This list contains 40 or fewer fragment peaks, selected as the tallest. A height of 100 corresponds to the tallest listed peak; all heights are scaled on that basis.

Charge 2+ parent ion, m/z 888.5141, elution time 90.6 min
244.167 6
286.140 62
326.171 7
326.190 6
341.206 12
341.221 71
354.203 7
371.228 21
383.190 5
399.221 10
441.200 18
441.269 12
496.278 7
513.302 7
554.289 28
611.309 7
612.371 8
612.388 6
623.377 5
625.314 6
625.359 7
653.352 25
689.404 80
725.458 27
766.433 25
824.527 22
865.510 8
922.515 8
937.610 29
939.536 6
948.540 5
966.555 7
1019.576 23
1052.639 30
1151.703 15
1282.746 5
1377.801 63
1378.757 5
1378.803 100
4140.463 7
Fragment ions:
244.167  y2 +PK
341.221  y3 +P
513.302  y5 +TA
612.371  y6 +V
725.458  y7 +L
824.527  y8 +V
937.610  y9 +L
1052.639  y10 +D
1151.703  y11 +V
1377.801  y13 +PE
689.404  y13(2+)
286.140  b3 +GLD
399.221  b4 +I
496.278  b5 +P
625.314  b6 +E
371.228  a4
326.171  int(DIP)
441.200  int(PEVD)
441.269  int(DLVL)
653.352  int(PEVDLV)
1378.803  y13 M+1
Sequence: GLDIPEVDLVLVTAPPK
Confidence: very high, 99%
Modified residues: none; Elemental formula: C82H138N18O25; Theoretical neutral mass: 1775.0081 Da; Matched intensity: 78%; Backbone bonds with an ion: 12 of 16; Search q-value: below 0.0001; Measured neutral mass: 1775.014 Da; Order not fixed by the main ion series: G1-D3, T13-A14, P16-K17

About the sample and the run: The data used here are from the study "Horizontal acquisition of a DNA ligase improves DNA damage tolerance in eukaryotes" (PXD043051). The specimen is from Adineta vaga. The digest was prepared with trypsin. Data were collected on timsTOF Pro.